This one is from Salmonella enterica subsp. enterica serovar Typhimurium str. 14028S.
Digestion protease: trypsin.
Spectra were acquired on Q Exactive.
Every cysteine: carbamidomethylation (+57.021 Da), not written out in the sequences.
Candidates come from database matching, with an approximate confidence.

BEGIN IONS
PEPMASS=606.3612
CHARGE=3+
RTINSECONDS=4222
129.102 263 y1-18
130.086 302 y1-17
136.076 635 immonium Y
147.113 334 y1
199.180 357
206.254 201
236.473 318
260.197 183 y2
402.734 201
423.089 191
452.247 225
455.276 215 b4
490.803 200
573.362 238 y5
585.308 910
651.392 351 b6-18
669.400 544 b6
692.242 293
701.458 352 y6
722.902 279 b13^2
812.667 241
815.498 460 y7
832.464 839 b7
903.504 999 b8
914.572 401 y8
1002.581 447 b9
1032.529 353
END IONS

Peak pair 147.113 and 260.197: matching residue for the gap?
Subtraction gives 113.084, which matches the residue mass of leucine or isoleucine (L/I) (113.084).

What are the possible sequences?
VRQALTYAVNKEAIIK
Probability correct: 0.99
Lower-ranked matches: none

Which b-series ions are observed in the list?
b4, b6, b7, b8, b9 and b13.